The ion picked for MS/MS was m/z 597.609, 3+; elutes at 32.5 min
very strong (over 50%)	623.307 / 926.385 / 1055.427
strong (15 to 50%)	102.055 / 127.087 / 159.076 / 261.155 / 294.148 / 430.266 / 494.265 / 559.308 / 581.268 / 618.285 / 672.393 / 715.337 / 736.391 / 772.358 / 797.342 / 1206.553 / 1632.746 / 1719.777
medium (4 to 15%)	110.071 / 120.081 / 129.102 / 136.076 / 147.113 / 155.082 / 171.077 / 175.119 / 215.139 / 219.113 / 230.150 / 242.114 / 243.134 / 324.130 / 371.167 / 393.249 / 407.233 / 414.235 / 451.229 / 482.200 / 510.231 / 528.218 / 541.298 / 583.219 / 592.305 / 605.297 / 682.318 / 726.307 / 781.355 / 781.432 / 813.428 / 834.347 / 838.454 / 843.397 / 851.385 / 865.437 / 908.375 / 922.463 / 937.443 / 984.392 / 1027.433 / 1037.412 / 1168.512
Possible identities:
- ASGEHVTDEEIESLM[Oxidation]K | 50%
- ASGEHVTDEELESLM[Oxidation]K | 50%
Precursor neutral mass: 1789.805 Da
Annotation under the best match:
147.113: y1 +K
294.148: y2 +M[Oxidation]
407.233: y3 +L
494.265: y4 +S
623.307: y5 +E
736.391: y6 +I
865.437: y7 +E
1632.746: y14
1719.777: y15 +S
159.076: b2 +AS
482.200: b5 +GEH
581.268: b6 +V
682.318: b7 +T
797.342: b8 +D
926.385: b9 +E
1055.427: b10 +E
528.218: b10²⁺
1168.512: b11 +I
129.102: y1-H2O
230.150: y2-CH4SO
430.266: y4-CH4SO
559.308: y5-CH4SO
605.297: y5-H2O
672.393: y6-CH4SO
715.337: y12-NH3²⁺
851.385: y15-H2O²⁺
908.375: b9-H2O
1037.412: b10-H2O
1027.433: a10
215.139: internal EI-CO
243.134: internal EI
324.130: internal GEH
102.055: imm(E)
110.071: imm(H)

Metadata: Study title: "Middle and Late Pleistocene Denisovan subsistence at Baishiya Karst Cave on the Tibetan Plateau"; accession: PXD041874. The sample: material: bone; setting: modern reference specimen. enzyme=trypsin. For these measurements the instrument was Orbitrap Exploris 480.